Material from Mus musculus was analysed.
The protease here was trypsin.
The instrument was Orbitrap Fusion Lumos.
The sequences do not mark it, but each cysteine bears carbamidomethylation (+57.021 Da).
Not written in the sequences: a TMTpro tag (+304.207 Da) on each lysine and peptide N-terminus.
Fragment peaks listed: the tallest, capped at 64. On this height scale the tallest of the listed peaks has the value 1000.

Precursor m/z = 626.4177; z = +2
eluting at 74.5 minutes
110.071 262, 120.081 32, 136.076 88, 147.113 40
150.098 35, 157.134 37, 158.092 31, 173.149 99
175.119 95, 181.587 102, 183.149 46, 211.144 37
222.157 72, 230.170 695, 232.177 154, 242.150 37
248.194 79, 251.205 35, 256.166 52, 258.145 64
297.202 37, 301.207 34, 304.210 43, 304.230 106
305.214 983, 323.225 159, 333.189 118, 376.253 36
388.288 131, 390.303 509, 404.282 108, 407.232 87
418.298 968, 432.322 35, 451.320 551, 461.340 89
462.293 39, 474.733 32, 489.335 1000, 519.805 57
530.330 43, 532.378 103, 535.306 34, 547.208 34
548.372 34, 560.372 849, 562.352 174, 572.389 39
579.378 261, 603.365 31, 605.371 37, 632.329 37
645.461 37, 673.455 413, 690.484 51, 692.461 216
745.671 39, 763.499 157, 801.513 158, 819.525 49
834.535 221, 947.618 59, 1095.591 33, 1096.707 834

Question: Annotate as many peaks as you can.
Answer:
- int(AIG), 242.15
- cleaved tag, 305.21
- b1, 376.25
- y1, 451.32
- a2, 461.34
- b2, 489.34
- a3, 532.38
- b3, 560.37
- y3-NH3, 562.35
- y3, 579.38
- a4, 645.46
- b4, 673.46
- y4, 692.46
- y5, 763.50
- b6, 801.51

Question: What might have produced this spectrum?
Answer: ALAIGAK 0.90

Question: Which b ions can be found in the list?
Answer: b1, b2, b3, b4 and b6.

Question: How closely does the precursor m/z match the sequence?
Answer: Expected m/z 626.4177; deviation +0.1 ppm.

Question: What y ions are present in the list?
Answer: y1, y3, y4 and y5.